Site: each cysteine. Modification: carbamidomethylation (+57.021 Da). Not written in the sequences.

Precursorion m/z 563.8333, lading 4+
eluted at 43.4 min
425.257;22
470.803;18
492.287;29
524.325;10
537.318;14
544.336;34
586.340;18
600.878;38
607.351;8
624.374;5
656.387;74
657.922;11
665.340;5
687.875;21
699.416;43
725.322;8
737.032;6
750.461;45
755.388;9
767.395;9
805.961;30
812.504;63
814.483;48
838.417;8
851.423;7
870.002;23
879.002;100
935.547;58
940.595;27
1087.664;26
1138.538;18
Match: ALTPLEQGEILFKILGREPK (confidence 99%)
Molecular formula: C104H174N26O29
Monoisotopic mass: 2251.2940 Da
Mass error: +4.5 ppm
Intensity explained: 78%
Backbone bonds with an ion: 11 of 19
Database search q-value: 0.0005
Measured neutral mass: 2251.304 Da
What each peak is: 586.340 is y5, 699.416 is y6, 812.504 is y7, 940.595 is y8, 470.803 is y8 2+, 1087.664 is y9, 544.336 is y9 2+, 600.878 is y10 2+, 750.461 is y13 2+, 814.483 is y14 2+, 879.002 is y15 2+, 935.547 is y16 2+, 656.387 is y17 3+, 805.961 is y14-NH3 2+, 870.002 is y15-H2O 2+, 607.351 is b6-H2O

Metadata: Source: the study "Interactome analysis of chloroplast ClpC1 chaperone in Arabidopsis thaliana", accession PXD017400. The analysed material came from Arabidopsis thaliana. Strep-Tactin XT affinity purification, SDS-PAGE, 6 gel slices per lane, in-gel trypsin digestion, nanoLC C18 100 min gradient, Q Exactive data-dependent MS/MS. Sample conditions: material: rosette leaf, StrepTactin affinity eluate. Proteolysis: trypsin. MS/MS acquired on Q Exactive.